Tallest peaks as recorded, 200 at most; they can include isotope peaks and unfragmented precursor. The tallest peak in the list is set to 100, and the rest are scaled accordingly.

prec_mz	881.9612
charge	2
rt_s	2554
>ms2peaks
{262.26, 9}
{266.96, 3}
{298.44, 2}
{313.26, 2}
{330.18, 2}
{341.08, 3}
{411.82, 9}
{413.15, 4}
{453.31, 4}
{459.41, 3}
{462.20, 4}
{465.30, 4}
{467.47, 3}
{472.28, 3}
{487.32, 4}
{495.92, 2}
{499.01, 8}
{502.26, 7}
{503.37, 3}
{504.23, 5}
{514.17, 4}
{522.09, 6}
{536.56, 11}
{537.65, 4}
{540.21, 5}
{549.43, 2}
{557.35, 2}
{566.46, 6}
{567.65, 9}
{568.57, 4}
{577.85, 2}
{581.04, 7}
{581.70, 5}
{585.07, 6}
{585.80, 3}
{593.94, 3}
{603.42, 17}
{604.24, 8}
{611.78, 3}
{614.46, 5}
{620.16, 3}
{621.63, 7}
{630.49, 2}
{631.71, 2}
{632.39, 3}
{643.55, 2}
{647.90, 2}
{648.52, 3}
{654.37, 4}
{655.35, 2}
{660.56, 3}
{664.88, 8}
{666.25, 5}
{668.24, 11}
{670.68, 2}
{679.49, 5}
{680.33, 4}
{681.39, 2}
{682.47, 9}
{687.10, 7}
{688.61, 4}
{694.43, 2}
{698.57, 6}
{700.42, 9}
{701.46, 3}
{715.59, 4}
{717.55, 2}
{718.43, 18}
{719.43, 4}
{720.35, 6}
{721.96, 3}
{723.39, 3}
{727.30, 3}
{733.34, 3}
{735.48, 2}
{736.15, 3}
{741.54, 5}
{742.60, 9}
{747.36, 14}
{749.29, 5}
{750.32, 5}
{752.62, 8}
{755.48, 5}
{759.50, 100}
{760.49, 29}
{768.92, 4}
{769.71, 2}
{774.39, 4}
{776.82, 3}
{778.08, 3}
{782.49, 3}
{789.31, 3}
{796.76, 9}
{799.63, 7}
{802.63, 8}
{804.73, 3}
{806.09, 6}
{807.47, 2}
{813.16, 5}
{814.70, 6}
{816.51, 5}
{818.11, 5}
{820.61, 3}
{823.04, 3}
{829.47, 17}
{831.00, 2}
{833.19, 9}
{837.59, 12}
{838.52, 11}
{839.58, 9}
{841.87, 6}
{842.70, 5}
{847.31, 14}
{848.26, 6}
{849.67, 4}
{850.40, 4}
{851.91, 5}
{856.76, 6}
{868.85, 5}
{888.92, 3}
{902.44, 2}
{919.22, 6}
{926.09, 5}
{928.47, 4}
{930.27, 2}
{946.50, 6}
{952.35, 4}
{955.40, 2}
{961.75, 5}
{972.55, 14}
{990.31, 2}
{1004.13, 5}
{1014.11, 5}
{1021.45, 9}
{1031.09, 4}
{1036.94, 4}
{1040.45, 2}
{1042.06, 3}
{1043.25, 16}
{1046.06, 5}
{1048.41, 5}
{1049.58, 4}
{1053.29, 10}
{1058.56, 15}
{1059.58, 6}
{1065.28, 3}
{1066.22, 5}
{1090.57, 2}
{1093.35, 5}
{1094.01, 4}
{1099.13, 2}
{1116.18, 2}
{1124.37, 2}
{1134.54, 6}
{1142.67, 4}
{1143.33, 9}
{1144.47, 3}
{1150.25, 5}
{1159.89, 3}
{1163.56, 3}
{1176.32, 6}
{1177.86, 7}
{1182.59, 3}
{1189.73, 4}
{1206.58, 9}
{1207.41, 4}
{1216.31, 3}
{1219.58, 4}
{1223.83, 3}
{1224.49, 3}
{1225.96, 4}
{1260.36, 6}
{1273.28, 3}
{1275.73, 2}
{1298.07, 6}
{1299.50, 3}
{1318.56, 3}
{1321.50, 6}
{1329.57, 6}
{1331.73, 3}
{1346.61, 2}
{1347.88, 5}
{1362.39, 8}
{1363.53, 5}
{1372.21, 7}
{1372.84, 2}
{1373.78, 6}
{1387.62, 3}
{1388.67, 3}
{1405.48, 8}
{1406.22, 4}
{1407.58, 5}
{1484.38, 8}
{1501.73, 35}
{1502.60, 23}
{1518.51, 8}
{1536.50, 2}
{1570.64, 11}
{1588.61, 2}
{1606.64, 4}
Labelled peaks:
- y6+, 759.50
- b13+, 1501.73
- y6+ isotope, 760.49
- b13+ isotope, 1502.60
- y10-H2O++, 603.42
- y9-H2O+, 1058.56
- y8-NH3+, 972.55
- b14-H2O+, 1570.64
- y2+, 262.26
- y10-NH3+, 1206.58
- y4+, 504.23
- y10-NH3+ isotope, 1207.41
- b7+, 774.39
- b12+, 1372.84
- a3+, 313.26
Assignment: [Carbamidomethyl]-VAIAQFSDDVRLESR (very weak, 35%) / something else (moderate, 65%)

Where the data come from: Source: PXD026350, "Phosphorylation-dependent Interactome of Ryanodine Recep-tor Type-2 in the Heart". The sample under study is from Mus musculus. The proteins were cleaved with trypsin. Peptides were fragmented with CID and the spectra were recorded on LTQ Orbitrap Discovery. Fragment tolerance: 0.5 m/z.